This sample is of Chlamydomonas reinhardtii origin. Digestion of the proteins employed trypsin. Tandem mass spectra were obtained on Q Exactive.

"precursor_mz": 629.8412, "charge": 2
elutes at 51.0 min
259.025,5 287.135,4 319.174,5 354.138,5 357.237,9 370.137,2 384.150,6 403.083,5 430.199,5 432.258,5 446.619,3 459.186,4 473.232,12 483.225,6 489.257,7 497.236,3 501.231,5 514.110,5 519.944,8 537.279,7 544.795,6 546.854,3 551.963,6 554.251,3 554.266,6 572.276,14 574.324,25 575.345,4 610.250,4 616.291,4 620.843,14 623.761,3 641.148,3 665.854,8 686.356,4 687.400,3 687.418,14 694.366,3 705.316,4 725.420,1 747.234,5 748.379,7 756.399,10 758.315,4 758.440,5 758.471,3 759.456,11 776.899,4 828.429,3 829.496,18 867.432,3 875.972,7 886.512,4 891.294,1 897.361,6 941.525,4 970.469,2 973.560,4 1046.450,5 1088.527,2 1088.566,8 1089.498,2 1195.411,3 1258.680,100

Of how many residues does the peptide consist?
14 amino acid residues.

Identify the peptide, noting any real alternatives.
GLN[Deamidated]SGAALAALSGR (secure)

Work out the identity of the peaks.
319.174 = y3, 432.258 = y4, 574.324 = y6, 687.418 = y7, 758.440 = y8, 829.496 = y9, 886.512 = y10, 973.560 = y11, 1088.566 = y12, 544.795 = y12++, 430.199 = b5, 501.231 = b6, 572.276 = b7, 756.399 = b9, 483.225 = b6-H2O, 554.251 = b7-H2O, 620.843 = p-H2O++, 1258.680 = p, 287.135 = internal SGAA

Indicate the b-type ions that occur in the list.
b5, b6, b7 and b9.